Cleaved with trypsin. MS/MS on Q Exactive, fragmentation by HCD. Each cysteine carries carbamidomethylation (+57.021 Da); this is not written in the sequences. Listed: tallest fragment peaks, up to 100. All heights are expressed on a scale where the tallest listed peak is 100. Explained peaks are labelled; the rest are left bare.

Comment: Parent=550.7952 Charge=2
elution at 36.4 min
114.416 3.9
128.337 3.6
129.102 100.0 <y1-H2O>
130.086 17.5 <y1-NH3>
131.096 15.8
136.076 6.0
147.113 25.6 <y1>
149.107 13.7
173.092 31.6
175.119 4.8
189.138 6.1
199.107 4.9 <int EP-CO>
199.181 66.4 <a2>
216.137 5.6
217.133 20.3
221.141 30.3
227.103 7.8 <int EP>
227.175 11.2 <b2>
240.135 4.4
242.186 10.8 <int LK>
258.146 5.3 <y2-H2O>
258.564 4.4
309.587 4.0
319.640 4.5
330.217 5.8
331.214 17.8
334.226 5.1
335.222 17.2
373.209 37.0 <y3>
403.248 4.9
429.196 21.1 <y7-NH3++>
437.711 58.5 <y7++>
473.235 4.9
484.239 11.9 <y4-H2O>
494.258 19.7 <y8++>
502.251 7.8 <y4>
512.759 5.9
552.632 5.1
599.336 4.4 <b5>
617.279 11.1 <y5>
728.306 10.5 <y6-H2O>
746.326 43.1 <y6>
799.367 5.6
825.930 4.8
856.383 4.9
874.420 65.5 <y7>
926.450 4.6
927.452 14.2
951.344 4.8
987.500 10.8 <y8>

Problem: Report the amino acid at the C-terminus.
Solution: Lysine [K].

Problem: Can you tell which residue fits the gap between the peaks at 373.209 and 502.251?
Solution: The separation is 129.042, consistent with glutamate (E) at residue mass 129.043.

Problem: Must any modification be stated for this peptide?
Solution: Modifications to report: none.

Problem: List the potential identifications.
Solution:
#1 LLKEDEPEK: 0.99

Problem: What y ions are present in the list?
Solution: y1, y3, y4, y5, y6, y7 and y8.

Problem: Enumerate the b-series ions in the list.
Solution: b2 and b5.

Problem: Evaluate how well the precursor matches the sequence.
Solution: theoretical_mz=550.7953; error=-0.2 ppm.

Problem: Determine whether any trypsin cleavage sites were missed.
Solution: Total missed: 1 (after K3).